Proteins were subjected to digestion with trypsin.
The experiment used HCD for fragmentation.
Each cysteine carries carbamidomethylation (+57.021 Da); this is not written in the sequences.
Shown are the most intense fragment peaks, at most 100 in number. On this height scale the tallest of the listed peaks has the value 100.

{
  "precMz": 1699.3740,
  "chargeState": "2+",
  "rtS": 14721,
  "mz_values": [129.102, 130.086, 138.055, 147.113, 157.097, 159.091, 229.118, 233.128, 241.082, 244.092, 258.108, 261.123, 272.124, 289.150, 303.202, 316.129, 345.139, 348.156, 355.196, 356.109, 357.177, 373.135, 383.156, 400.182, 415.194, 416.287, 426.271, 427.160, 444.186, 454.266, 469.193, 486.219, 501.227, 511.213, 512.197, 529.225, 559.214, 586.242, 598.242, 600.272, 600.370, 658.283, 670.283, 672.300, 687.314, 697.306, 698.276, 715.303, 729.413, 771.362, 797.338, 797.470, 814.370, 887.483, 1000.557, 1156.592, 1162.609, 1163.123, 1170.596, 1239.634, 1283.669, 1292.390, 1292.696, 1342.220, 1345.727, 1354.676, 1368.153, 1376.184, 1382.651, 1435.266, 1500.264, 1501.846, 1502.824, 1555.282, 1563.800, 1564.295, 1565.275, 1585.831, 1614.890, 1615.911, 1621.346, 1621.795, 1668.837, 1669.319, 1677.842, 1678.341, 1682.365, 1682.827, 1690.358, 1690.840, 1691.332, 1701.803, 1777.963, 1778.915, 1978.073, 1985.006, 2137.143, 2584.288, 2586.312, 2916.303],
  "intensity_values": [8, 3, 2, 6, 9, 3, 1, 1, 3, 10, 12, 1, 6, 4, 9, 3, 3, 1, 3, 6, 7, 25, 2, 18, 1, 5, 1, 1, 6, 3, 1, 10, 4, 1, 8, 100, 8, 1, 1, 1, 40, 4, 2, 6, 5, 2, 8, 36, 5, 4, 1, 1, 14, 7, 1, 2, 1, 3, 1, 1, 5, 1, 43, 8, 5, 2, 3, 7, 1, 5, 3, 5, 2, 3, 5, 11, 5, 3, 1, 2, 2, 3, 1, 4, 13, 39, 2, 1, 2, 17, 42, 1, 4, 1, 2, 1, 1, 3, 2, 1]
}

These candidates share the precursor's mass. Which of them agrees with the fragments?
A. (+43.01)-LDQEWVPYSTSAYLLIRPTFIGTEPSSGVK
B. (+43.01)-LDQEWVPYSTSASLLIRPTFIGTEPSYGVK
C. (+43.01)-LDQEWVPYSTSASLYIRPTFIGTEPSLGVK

Best fit: C
In terms of matched b and y ions, the counts are 15 for A, 16 for B and 24 for C.

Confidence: firm
Identified fragments: y1 at 147.113; y3 at 303.202; y4 at 416.287; y6 at 600.370; y7 at 729.413; y9 at 887.483; y10 at 1000.557; y13 at 1345.727; y14 at 1501.846; y15 at 1614.890; y16 at 1777.963; y18 at 1978.073; y22(2+) at 1162.609; y24(2+) at 1292.696; y25(2+) at 1342.220; y26(2+) at 1435.266; y28(2+) at 1563.800; y29(2+) at 1621.346; b1 at 157.097; b2 at 272.124; b3 at 400.182; b4 at 529.225; b5 at 715.303; b6 at 814.370; y1-NH3 at 130.086; y24-H2O(2+) at 1283.669; y28-NH3(2+) at 1555.282; b3-NH3 at 383.156; b4-H2O at 511.213; b4-NH3 at 512.197; b5-H2O at 697.306; b5-NH3 at 698.276; b6-NH3 at 797.338; a1 at 129.102; a4 at 501.227; precursor-H2O(2+) at 1690.358; precursor-NH3(2+) at 1690.840; internal-PY-CO at 233.128; internal-DQ at 244.092; internal-QE at 258.108; internal-PY at 261.123; internal-EW at 316.129; internal-PYS at 348.156; internal-PSLG at 355.196; internal-DQE at 373.135; internal-EWV at 415.194; internal-QEW at 444.186; internal-PSLGV at 454.266; internal-DQEW at 559.214; immonium W at 159.091; y28(2+) 13C at 1564.295; precursor-NH3(2+) 13C at 1691.332